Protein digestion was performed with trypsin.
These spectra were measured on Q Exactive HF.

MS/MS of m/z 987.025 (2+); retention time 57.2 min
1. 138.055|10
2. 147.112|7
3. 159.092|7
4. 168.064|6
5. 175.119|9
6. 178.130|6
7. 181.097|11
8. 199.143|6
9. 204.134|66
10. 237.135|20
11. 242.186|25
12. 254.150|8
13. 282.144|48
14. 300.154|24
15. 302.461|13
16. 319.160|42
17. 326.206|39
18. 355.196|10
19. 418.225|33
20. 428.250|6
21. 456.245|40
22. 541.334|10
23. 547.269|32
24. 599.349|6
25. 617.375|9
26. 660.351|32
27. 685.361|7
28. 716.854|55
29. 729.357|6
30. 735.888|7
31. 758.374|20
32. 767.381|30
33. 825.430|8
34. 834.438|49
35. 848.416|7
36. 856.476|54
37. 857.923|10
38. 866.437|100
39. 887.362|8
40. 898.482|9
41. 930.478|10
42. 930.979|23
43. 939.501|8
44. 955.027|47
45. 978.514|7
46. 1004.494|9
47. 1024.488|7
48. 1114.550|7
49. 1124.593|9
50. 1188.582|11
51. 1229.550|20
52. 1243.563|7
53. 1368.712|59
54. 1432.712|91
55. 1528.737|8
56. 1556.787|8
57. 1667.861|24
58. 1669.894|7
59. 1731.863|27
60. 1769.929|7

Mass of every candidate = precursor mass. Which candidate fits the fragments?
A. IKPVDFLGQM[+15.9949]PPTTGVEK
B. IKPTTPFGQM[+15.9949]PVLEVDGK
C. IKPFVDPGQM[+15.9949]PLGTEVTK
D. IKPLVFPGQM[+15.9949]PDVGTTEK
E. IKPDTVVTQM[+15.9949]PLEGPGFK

Result: B, IKPTTPFGQM[+15.9949]PVLEVDGK. Counting the matched b and y ions gives 5 for A, 17 for B, 5 for C, 5 for D and 5 for E.

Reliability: high
Peak identities: y16^2 (866.437) | y13 (1432.712) | y2 (204.134) | y13-CH4SO (1368.712) | y13^2 (716.854) | y8 (856.476) | y16-CH4SO^2 (834.438) | internal PTT-H2O (282.144) | precursor-CH4SO^2 (955.027) | y3 (319.160) | y4 (418.225) | y5 (547.269) | y6 (660.351) | y14^2 (767.381) | y16 (1731.863) | b2 (242.186) | internal PTT (300.154) | y16-CH4SO (1667.861) | y14-H2O^2 (758.374) | y11 (1188.582) | y16-NH3^2 (857.923) | b5 (541.334) | y17^2 (930.478) | y11-CH4SO (1124.593) | y17-CH4SO^2 (898.482) | b16 (1769.929) | y1 (147.112) | precursor-NH3^2 (978.514) | y10-NH3 (1114.550) | internal KPTT (428.250)